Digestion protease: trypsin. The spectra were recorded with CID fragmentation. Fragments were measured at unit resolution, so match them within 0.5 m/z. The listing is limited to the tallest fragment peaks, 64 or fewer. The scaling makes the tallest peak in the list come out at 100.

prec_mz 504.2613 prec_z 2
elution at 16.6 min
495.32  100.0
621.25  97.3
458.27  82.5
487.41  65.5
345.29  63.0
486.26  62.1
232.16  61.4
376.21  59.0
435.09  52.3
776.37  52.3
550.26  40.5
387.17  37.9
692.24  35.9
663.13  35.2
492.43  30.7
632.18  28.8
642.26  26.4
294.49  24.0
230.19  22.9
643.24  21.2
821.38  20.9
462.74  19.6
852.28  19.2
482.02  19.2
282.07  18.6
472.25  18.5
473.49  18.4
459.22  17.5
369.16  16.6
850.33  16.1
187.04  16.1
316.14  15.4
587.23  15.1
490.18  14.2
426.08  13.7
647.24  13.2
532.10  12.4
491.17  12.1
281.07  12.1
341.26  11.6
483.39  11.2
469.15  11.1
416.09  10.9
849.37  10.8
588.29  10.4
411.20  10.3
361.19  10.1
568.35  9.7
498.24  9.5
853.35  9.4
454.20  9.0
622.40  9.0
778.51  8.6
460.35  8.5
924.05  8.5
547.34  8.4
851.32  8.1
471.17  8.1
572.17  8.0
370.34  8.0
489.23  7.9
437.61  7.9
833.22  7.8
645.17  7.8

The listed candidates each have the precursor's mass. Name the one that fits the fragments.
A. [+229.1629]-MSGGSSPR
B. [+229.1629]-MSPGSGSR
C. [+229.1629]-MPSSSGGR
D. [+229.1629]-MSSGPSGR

[+229.1629]-MPSSSGGR, candidate C. For the b and y ions, the match counts are 4 for A, 6 for B, 10 for C and 8 for D.

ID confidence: 85%
Competing matches: [+229.1629]-MQSAEGR 15%
Peaks accounted for for the first candidate: y2+ at 232.16 | b1+ at 361.19 | y4+ at 376.21 | b2+ at 458.27 | b2+ iso1 at 459.22 | precursor-H2O++ at 495.32 | y6+ at 550.26 | y7+ at 647.24 | b6+ at 776.37 | b7+ at 833.22